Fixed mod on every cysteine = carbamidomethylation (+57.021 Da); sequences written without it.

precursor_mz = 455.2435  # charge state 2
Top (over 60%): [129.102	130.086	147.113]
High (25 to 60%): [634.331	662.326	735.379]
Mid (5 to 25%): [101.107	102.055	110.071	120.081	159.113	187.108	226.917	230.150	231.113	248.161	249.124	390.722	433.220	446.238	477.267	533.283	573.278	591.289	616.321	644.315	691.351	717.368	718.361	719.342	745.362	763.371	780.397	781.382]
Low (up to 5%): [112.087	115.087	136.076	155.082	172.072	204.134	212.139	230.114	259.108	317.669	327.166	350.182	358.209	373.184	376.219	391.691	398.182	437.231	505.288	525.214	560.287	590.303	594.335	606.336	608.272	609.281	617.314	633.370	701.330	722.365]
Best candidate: EFRTGATK
Conf.: 99%
Elemental formula: C39H64N12O13 | Share of listed intensity explained: 73% | Backbone bonds with an ion: 7 of 7 | Observed mass: 908.472 Da | Specificity: one end was not made by the enzyme | Residues whose order the peaks leave open: none
Interpreted peaks: 129.102 (y1-18), 130.086 (y1-17), 147.113 (y1), 634.331 (a6), 662.326 (b6), 735.379 (a7), 248.161 (y2), 763.371 (b7), 446.238 (prec-18^2), 745.362 (b7-18), 390.722 (y7^2), 573.278 (b5-18), 102.055 (a1), 644.315 (b6-18), 591.289 (b5), 230.150 (y2-18), 249.124 (a2), 120.081 (F immonium), 433.220 (b3), 477.267 (y5), 101.107 (K immonium), 358.209 (y4-18), 633.370 (y6), 259.108 (b2-18), 112.087 (R-17 immonium), 230.114 (internal TGA), 376.219 (y4), 373.184 (b7-18^2)

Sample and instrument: The sample material stems from Doryteuthis pealeii. Digested with trypsin. Fragmentation by HCD; spectra measured on Orbitrap Exploris 480.